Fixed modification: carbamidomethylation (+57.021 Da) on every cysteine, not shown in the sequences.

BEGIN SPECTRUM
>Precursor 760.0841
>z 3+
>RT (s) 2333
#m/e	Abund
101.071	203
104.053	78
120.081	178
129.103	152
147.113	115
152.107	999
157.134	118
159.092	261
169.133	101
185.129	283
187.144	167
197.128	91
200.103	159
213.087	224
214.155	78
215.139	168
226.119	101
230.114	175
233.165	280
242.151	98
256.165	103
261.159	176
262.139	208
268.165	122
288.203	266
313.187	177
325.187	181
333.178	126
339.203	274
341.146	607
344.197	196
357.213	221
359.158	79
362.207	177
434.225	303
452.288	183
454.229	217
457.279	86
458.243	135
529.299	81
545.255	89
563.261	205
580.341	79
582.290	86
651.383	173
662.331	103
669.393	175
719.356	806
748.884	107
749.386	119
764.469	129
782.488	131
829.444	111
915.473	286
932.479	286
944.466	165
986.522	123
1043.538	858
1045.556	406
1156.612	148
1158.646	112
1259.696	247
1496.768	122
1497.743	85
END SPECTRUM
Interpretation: LAATIAQLPDQIGAK(cr)GVETADK, confident, 99%
Elemental formula: C100H168N26O34; Error: +3.9 ppm; Bond coverage: 16 of 21; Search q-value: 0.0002; Organism: Escherichia coli; Observed mass: 2277.230 Da; Order not fixed by the main ion series: L1-A2, I5-Q7, P9-Q11
Annotation:
1043.54  y10
719.36  y7
341.15  internal-PDQ
434.23  y4
915.47  y8
185.13  b2
339.20  b4-H2O
213.09  internal-PD
357.21  b4
454.23  internal-QLPD
262.14  y2
563.26  y5
101.07  imm Q
452.29  b5-H2O
325.19  internal-GAK(cr)
313.19  internal-IAQ
669.39  b7
651.38  b7-H2O
215.14  internal-TI
187.14  internal-TI-CO
200.10  internal-AQ
129.10  y1-H2O
1156.61  y11
458.24  y8²⁺
764.47  b8-H2O
333.18  y3
986.52  y9
268.17  internal-AK(cr)
1496.77  y14
749.39  y14²⁺ iso1
157.13  a2
147.11  y1
748.88  y14²⁺
256.17  b3
662.33  y6
242.15  internal-QL
197.13  internal-TI-H2O
545.26  y5-H2O
582.29  internal-PDQIGA
214.16  internal-QL-CO

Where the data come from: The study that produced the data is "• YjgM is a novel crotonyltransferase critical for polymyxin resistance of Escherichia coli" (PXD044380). organism=Escherichia coli. The sample: material: whole-cell protein; genotype: wild type; extract: crotonyl-lysine peptide enrichment. Protein cleavage by trypsin. The measurements used Q Exactive as the mass spectrometer and HCD for fragmentation.